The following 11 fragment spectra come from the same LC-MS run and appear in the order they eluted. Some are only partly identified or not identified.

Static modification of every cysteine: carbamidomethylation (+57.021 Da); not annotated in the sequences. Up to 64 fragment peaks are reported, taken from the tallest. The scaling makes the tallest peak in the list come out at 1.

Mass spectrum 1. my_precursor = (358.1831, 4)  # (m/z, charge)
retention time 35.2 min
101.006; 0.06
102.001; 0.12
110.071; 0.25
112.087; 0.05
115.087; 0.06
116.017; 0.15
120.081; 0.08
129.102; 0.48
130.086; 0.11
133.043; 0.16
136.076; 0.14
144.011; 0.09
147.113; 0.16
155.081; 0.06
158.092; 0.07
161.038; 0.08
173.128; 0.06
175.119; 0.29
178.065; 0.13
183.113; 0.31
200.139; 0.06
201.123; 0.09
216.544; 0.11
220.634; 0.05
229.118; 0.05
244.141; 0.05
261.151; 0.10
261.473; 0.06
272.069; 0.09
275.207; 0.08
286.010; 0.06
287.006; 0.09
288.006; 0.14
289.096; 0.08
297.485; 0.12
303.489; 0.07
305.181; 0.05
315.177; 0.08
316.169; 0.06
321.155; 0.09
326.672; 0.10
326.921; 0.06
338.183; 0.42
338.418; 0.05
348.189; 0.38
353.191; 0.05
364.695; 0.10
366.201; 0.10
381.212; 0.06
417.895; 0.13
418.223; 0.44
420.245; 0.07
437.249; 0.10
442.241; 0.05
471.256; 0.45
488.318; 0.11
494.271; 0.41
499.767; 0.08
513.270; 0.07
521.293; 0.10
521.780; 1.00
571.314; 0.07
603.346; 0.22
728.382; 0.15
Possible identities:
1) CNLTGRPHGVYR - 99%
Peak identities: 175.12 is y1, 338.18 is y2, 437.25 is y3, 494.27 is y4, 316.17 is y5++, 728.38 is y6, 364.70 is y6++, 471.26 is y8++, 521.78 is y9++, 348.19 is y9+++, 158.09 is y1-NH3, 321.16 is y2-NH3, 513.27 is y9-NH3++, 133.04 is a1, 315.18 is int. TGR, 110.07 is imm(H), 112.09 is imm(R-NH3), 136.08 is imm(Y)

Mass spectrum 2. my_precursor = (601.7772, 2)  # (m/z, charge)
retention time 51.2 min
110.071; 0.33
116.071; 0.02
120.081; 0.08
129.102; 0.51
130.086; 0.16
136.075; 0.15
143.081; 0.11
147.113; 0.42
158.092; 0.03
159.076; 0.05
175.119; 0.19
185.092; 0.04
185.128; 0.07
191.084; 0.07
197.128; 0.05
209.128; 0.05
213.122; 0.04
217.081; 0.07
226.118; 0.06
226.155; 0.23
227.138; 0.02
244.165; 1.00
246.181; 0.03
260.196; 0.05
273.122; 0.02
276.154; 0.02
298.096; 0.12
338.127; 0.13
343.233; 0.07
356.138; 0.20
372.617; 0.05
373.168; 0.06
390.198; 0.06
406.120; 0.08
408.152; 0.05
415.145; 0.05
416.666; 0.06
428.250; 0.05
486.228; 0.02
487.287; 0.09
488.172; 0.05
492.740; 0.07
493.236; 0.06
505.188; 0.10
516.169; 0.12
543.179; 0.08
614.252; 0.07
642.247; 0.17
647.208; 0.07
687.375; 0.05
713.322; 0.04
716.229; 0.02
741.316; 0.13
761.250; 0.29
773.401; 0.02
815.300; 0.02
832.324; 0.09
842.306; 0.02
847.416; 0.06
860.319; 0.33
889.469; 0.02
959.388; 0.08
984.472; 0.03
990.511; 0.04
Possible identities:
1) SMHCMNVVPK - 99%
Peak identities: 147.11 is y1, 244.17 is y2, 343.23 is y3, 847.42 is y7, 984.47 is y8, 492.74 is y8++, 356.14 is b3, 516.17 is b4, 647.21 is b5, 761.25 is b6, 860.32 is b7, 959.39 is b8, 129.10 is y1-H2O, 130.09 is y1-NH3, 226.16 is y2-H2O, 227.14 is y2-NH3, 338.13 is b3-H2O, 372.62 is b6-NH3++, 842.31 is b7-H2O, 191.08 is a2, 488.17 is a4, 832.32 is a7, 197.13 is int. VP, 298.10 is int. HC, 406.12 is int. CMN, 505.19 is int. CMNV, 543.18 is int. HCMN, 110.07 is imm(H)

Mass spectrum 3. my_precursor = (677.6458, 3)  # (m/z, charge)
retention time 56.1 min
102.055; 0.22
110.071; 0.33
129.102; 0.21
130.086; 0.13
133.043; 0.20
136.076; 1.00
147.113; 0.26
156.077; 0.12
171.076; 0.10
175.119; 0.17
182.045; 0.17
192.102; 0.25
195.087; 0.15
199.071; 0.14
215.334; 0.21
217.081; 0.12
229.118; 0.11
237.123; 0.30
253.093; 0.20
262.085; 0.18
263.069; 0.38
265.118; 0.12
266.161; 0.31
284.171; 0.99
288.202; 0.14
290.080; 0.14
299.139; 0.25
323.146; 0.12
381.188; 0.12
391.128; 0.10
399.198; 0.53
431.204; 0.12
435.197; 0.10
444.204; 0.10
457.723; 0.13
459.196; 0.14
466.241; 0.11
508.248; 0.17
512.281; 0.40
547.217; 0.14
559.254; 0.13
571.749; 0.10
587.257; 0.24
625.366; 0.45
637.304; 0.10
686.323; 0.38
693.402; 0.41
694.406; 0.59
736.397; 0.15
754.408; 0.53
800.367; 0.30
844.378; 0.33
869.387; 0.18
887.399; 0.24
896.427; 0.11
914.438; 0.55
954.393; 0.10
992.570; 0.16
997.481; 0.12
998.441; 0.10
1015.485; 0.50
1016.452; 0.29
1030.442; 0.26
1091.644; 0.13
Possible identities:
1) YTGHQVNSETCELIDHK - 99%
Peak identities: 147.11 is y1, 284.17 is y2, 399.20 is y3, 512.28 is y4, 625.37 is y5, 754.41 is y6, 914.44 is y7, 457.72 is y7++, 1015.49 is y8, 508.25 is y8++, 265.12 is b2, 459.20 is b4, 587.26 is b5, 686.32 is b6, 800.37 is b7, 887.40 is b8, 444.20 is b8++, 559.25 is b10++, 129.10 is y1-H2O, 130.09 is y1-NH3, 266.16 is y2-H2O, 381.19 is y3-H2O, 736.40 is y6-H2O, 896.43 is y7-H2O, 997.48 is y8-H2O, 869.39 is b8-H2O, 435.20 is b8-H2O++, 237.12 is a2, 431.20 is a4, 195.09 is int. GH, 199.07 is int. SE-H2O, 217.08 is int. SE, 229.12 is int. ID, 253.09 is int. DH, 262.09 is int. TC, 290.08 is int. CE, 323.15 is int. GHQ, 391.13 is int. ETC, 102.06 is imm(E), 110.07 is imm(H), 133.04 is imm(C(cam)), 136.08 is imm(Y)

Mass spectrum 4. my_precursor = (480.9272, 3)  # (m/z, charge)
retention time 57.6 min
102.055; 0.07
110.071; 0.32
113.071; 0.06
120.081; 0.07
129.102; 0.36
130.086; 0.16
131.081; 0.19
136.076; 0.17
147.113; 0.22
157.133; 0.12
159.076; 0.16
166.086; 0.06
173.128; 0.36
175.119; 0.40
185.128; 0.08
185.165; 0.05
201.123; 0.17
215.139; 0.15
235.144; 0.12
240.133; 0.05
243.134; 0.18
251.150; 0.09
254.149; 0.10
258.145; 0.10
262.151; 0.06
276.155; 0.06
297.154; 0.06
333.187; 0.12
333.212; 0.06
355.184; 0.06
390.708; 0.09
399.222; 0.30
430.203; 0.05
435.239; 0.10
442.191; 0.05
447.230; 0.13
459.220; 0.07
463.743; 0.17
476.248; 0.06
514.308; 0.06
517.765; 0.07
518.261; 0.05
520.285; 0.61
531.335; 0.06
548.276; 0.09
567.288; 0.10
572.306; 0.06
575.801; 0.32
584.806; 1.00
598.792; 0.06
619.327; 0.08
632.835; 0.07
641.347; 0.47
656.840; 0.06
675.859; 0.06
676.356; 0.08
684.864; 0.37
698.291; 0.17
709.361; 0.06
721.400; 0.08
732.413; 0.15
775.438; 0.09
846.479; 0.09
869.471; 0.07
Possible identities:
1) KGASDIHIETLEK - 99%
Peak identities: 147.11 is y1, 276.16 is y2, 619.33 is y5, 732.41 is y6, 869.47 is y7, 435.24 is y7++, 656.84 is y12++, 459.22 is b5, 572.31 is b6, 709.36 is b7, 355.18 is b7++, 476.25 is b9++, 129.10 is y1-H2O, 130.09 is y1-NH3, 258.15 is y2-H2O, 240.13 is b3-NH3, 120.08 is b3-H2O++, 442.19 is b5-NH3, 517.77 is b10-H2O++, 518.26 is b10-NH3++, 102.06 is imm(E), 110.07 is imm(H)

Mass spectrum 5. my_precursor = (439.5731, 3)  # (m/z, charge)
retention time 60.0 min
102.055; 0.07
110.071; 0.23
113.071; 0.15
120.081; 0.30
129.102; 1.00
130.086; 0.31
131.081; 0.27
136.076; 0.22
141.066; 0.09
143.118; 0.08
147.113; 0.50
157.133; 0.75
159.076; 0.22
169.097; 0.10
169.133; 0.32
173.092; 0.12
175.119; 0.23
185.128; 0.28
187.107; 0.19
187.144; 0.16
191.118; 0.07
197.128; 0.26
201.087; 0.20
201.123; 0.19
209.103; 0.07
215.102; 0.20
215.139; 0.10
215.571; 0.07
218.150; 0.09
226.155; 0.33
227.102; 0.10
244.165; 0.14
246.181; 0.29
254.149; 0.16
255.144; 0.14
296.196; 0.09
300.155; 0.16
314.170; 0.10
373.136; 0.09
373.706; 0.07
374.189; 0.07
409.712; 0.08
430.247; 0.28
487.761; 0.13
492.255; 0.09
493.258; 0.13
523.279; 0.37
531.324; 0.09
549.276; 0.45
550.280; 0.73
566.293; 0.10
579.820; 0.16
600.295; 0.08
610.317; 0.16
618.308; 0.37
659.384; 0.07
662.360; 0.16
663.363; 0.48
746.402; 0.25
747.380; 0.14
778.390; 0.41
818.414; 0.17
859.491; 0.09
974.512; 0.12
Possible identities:
1) GTLADLKNEEVK - 99%
Peak identities: 147.11 is y1, 246.18 is y2, 618.31 is y5, 746.40 is y6, 373.71 is y6++, 859.49 is y7, 430.25 is y7++, 974.51 is y8, 487.76 is y8++, 523.28 is y9++, 579.82 is y10++, 159.08 is b2, 129.10 is y1-H2O, 130.09 is y1-NH3, 600.30 is y5-H2O, 141.07 is b2-H2O, 254.15 is b3-H2O, 131.08 is a2, 244.17 is a3, 300.16 is int. LAD, 373.14 is int. NEE, 102.06 is imm(E)

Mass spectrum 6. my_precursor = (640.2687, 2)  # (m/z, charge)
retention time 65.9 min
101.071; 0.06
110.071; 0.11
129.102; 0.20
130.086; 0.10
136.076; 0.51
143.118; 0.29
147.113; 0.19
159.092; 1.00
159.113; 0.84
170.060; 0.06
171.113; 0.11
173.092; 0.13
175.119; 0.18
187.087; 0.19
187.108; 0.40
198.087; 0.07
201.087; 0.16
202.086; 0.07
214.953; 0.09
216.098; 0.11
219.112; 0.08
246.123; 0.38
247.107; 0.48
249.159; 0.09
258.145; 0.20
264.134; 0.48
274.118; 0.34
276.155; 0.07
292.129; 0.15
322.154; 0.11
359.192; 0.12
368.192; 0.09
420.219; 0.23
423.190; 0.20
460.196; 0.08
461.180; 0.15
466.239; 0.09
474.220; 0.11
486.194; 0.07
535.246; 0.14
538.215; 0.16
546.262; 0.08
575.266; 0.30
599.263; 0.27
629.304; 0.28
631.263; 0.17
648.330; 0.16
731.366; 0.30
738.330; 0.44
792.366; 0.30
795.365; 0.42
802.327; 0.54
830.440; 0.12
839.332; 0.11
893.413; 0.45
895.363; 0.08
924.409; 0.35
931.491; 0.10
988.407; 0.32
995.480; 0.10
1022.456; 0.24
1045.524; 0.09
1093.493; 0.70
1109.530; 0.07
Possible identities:
1) QYWYTDM[Oxidation]EK - 99%
Peak identities: 147.11 is y1, 276.16 is y2, 423.19 is y3, 538.22 is y4, 802.33 is y6, 988.41 is y7, 292.13 is b2, 129.10 is y1-H2O, 130.09 is y1-NH3, 258.15 is y2-H2O, 359.19 is y3-CH4SO, 474.22 is y4-CH4SO, 575.27 is y5-CH4SO, 738.33 is y6-CH4SO, 924.41 is y7-CH4SO, 486.19 is y7-NH3++, 274.12 is b2-H2O, 460.20 is b3-H2O, 461.18 is b3-NH3, 839.33 is b6-H2O, 101.07 is a1, 264.13 is a2, 631.26 is prec-H2O++, 136.08 is imm(Y), 159.09 is imm(W)
Probably co-isolated: GINTVM[Oxidation]LDTGSR, charge 2, m/z 640.32; its peaks: 171.11 is b2, 175.12 is y1, 420.22 is y4, 535.25 is y5, 648.33 is y6, 795.37 is y7, 995.48 is y9, 1109.53 is y10

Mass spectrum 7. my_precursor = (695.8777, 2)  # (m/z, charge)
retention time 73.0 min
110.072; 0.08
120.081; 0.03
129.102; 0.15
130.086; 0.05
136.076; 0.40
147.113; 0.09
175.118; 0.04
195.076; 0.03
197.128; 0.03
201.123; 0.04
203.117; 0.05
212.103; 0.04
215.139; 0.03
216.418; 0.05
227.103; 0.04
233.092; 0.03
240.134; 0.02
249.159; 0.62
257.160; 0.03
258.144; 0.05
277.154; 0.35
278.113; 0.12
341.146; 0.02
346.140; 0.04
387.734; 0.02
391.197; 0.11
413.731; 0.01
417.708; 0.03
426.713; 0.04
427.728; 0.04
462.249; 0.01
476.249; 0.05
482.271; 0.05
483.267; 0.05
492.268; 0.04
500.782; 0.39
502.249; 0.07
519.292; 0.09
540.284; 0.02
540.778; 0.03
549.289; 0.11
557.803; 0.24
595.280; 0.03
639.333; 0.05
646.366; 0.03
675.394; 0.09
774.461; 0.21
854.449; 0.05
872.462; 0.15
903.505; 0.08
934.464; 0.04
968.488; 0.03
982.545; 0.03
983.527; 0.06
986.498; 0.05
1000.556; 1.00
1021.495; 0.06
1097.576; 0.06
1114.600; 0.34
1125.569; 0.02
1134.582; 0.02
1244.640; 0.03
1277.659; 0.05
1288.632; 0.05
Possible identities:
1) LYNPEVRPFQK - 99%
Peak identities: 147.11 is y1, 519.29 is y4, 675.39 is y5, 774.46 is y6, 387.73 is y6++, 903.51 is y7, 1000.56 is y8, 500.78 is y8++, 1114.60 is y9, 557.80 is y9++, 1277.66 is y10, 639.33 is y10++, 277.15 is b2, 391.20 is b3, 872.46 is b7, 1244.64 is b10, 129.10 is y1-H2O, 130.09 is y1-NH3, 257.16 is y2-H2O, 258.14 is y2-NH3, 982.55 is y8-H2O, 983.53 is y8-NH3, 492.27 is y8-NH3++, 1097.58 is y9-NH3, 549.29 is y9-NH3++, 854.45 is b7-H2O, 427.73 is b7-H2O++, 249.16 is a2, 212.10 is int. NP, 227.10 is int. PE, 278.11 is int. YN, 341.15 is int. NPE, 482.27 is int. PEVR, 120.08 is imm(F), 136.08 is imm(Y)

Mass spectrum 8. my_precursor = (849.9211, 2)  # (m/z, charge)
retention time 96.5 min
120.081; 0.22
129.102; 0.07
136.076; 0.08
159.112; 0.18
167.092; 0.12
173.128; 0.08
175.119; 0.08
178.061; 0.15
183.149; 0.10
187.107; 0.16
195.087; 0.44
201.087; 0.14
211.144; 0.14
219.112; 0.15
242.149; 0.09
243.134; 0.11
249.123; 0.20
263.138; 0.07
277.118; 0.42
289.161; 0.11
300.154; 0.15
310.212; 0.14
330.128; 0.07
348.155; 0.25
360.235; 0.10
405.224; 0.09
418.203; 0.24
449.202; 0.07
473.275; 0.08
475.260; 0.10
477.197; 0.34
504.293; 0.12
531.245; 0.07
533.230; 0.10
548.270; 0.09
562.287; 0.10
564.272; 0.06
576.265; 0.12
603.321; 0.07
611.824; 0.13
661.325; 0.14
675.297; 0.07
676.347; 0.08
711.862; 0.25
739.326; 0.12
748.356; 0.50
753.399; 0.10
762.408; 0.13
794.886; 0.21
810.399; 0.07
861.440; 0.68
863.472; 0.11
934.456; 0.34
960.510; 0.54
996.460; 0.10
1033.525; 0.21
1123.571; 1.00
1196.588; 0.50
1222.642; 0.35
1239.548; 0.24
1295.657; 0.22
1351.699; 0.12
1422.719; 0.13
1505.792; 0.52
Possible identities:
1) FEAEVYVLSKDEGGR - 99%
Peak identities: 175.12 is y1, 289.16 is y3, 418.20 is y4, 533.23 is y5, 661.33 is y6, 748.36 is y7, 861.44 is y8, 960.51 is y9, 1123.57 is y10, 562.29 is y10++, 1222.64 is y11, 611.82 is y11++, 676.35 is y12++, 1422.72 is y13, 711.86 is y13++, 277.12 is b2, 348.16 is b3, 477.20 is b4, 576.27 is b5, 739.33 is b6, 249.12 is a2, 449.20 is a4, 548.27 is a5, 201.09 is int. EA, 263.14 is int. VY, 300.15 is int. AEV, 330.13 is int. EAE, 120.08 is imm(F), 136.08 is imm(Y)
Probably co-isolated: GHPLVYVGDVVGTGSSR, charge 2, m/z 850.44; its peaks: 195.09 is b2, 405.22 is b4, 504.29 is b5, 564.27 is y6, 762.41 is y8, 934.46 is y10, 1033.53 is y11, 1196.59 is y12, 1295.66 is y13, 1351.70 is b14, 1505.79 is y15

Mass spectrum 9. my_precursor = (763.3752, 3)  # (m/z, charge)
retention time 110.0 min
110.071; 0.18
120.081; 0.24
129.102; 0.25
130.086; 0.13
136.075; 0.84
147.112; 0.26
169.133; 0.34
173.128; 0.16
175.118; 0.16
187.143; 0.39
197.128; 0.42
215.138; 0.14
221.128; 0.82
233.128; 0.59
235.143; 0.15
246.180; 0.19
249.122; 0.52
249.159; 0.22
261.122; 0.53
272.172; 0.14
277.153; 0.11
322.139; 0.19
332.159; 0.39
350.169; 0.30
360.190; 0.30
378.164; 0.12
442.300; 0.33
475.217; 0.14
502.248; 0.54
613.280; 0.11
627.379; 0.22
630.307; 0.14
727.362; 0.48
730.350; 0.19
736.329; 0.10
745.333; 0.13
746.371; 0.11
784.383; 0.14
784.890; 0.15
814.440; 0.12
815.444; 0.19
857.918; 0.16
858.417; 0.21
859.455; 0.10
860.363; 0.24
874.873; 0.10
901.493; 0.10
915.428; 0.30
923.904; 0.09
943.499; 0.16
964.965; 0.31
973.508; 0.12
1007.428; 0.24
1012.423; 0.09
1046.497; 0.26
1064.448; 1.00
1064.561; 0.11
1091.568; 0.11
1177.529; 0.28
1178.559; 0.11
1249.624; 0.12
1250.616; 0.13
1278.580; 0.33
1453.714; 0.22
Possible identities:
1) VPYVDFNPYEYHHGQPVVK - 99%
Peak identities: 147.11 is y1, 246.18 is y2, 173.13 is y3++, 442.30 is y4, 627.38 is y6, 901.49 is y8, 1064.56 is y9, 1453.71 is y12, 727.36 is y12++, 784.38 is y13++, 857.92 is y14++, 915.43 is y15++, 964.97 is y16++, 1046.50 is y17++, 730.35 is y18+++, 197.13 is b2, 360.19 is b3, 923.90 is b15++, 129.10 is y1-H2O, 130.09 is y1-NH3, 169.13 is a2, 378.16 is int. YVD, 475.22 is int. PYVD, 736.33 is int. PYVDFN, 110.07 is imm(H), 120.08 is imm(F), 136.08 is imm(Y), 784.89 is y13++ iso1, 858.42 is y14++ iso1

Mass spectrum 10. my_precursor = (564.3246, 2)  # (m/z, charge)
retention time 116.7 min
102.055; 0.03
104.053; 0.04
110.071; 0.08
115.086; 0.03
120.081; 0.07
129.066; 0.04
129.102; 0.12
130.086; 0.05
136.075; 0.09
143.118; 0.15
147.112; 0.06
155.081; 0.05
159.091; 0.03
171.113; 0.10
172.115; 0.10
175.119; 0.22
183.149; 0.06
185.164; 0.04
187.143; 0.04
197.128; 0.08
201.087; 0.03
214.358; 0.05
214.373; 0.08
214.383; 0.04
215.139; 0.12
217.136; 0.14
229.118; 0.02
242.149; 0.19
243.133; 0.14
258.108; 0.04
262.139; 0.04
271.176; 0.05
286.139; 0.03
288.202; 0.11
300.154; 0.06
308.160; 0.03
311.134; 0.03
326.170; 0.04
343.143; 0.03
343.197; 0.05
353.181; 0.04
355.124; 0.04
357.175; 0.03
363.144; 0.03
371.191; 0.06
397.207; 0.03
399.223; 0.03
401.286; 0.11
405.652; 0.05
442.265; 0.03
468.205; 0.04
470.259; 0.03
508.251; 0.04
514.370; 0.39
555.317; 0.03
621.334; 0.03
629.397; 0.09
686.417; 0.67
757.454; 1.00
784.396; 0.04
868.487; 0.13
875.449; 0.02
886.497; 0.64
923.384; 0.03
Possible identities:
1) AGIEAGDLIIR - 50%
2) AGLEAGDLIIR - 50%
Peak identities under the best match: 175.12 is y1, 288.20 is y2, 401.29 is y3, 514.37 is y4, 629.40 is y5, 686.42 is y6, 757.45 is y7, 886.50 is y8, 129.07 is b2, 242.15 is b3, 371.19 is b4, 271.18 is y2-NH3, 868.49 is y8-H2O, 353.18 is b4-H2O, 343.20 is a4, 555.32 is prec-H2O++, 143.12 is int. GI-CO, 171.11 is int. GI, 201.09 is int. EA, 215.14 is int. IE-CO, 229.12 is int. DL, 243.13 is int. IE, 258.11 is int. EAG, 286.14 is int. GDL, 300.15 is int. GIE, 357.18 is int. AGDL, 399.22 is int. GDLI, 102.06 is imm(E)

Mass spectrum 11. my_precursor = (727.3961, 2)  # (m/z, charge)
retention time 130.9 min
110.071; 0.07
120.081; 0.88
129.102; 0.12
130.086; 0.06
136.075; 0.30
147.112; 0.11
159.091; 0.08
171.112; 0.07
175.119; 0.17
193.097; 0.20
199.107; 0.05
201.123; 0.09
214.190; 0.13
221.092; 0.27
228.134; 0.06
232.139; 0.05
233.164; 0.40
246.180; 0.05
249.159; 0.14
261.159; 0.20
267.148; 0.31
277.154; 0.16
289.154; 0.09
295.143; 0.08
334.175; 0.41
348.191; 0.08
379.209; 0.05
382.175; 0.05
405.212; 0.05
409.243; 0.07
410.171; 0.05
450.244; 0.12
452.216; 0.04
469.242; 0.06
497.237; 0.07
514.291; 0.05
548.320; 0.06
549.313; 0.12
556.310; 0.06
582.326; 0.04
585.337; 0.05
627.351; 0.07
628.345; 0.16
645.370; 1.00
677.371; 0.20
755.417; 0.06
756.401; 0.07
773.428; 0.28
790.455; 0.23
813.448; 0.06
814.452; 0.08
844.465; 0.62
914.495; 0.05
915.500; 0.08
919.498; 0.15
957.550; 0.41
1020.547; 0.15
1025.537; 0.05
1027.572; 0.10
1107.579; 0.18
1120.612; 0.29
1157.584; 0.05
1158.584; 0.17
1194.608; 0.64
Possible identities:
1) GYLYLAQPPLYR - 99%
Peak identities: 175.12 is y1, 548.32 is y4, 645.37 is y5, 773.43 is y6, 844.47 is y7, 957.55 is y8, 1120.61 is y9, 221.09 is b2, 334.18 is b3, 497.24 is b4, 628.35 is y5-NH3, 756.40 is y6-NH3, 193.10 is a2, 469.24 is a4, 249.16 is int. YL-CO, 277.15 is int. YL, 348.19 is int. YLA, 136.08 is imm(Y)

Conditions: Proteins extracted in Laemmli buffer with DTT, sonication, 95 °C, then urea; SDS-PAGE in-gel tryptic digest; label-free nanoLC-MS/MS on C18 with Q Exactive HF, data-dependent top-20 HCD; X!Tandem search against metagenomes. Conditions of this sample: organism: microbial mat metagenome (Epsilon- and Gammaproteobacteria); material: filamentous microbial biofilm; setting: shallow-water marine gas vent, about 3 m depth; extract: total protein, Laemmli buffer and urea, in-gel trypsin digest; method: label-free nanoLC-MS/MS, C18, Q Exactive HF, data-dependent acquisition. Proteins were digested with trypsin.